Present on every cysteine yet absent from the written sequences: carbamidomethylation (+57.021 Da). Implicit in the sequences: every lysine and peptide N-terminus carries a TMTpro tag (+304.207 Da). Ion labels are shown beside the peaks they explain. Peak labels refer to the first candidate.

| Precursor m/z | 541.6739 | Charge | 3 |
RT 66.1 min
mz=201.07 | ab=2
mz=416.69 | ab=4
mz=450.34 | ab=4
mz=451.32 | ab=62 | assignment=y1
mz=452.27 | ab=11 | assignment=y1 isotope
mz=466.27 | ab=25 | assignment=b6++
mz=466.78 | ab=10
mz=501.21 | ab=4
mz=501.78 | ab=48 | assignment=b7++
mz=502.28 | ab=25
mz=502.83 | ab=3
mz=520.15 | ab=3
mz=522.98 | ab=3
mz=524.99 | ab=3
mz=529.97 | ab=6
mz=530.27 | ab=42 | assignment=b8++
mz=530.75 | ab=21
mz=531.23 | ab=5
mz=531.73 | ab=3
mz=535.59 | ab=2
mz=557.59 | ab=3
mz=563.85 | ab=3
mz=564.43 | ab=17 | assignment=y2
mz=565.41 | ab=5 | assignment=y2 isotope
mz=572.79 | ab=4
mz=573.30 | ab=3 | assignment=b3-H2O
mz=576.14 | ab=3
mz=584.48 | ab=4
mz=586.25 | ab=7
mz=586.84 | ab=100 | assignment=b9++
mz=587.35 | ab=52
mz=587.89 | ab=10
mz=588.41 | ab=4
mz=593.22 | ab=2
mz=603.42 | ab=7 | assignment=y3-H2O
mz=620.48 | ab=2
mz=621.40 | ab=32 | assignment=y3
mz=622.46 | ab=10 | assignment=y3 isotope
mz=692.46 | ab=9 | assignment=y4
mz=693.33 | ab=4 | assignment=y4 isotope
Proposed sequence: AQSQLVAGIK (90%)
Modified residues: only the fixed ones | Theoretical neutral mass: 1622.0012 Da | Precursor mass error: -0.8 ppm | Explained intensity: 66% | Bonds covered: 4 of 9 | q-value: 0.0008 | Observed mass: 1622.000 Da | Order not shown by the fragments: A1-V6

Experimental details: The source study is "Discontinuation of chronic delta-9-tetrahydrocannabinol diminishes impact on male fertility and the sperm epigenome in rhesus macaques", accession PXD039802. The sample under study is from Macaca mulatta. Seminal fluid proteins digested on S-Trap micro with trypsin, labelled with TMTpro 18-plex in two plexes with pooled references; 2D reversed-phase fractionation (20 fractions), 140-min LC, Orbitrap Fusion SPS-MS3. Sample details: run type: fraction series; material: seminal fluid; mixed conditions: pre-THC, moderate THC, heavy THC and post-discontinuation samples plus pooled reference. Proteins were subjected to digestion with trypsin. The spectra were recorded on Orbitrap Fusion. The fragment scans are low resolution (about ±0.5 m/z).